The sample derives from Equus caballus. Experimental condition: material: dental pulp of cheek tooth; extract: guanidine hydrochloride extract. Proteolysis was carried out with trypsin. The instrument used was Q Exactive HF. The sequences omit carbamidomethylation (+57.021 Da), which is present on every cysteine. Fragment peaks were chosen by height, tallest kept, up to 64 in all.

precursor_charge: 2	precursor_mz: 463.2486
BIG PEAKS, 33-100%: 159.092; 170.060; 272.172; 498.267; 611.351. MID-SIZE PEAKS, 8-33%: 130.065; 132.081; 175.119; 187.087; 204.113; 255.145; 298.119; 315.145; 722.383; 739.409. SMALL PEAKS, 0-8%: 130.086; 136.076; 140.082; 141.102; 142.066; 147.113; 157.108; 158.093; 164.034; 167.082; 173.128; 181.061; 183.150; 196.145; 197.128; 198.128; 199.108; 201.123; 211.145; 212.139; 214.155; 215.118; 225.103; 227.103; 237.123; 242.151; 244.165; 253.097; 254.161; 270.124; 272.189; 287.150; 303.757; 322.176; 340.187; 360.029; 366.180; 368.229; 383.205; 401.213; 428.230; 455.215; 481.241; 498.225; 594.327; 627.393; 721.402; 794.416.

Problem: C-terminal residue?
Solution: R, that is, arginine.

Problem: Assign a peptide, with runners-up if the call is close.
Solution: GLAWPEPR (confident)

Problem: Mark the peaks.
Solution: y1-H2O 157.108 | y1-NH3 158.093 | immonium W 159.092 | y1 175.119 | internal-PE-CO 199.108 | a3 214.155 | internal-PE 227.103 | b3 242.151 | y2-H2O 254.161 | y2-NH3 255.145 | y2 272.172 | y3-H2O 383.205 | y3 401.213 | b4 428.230 | y4-NH3 481.241 | y4 498.267

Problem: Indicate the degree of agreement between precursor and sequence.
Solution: Since the calculated m/z is 463.2482, the error works out to +1.0 ppm.

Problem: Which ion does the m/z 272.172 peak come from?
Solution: The signal at m/z 272.172 corresponds to y2, namely the last 2 residues (PR), charge 1+.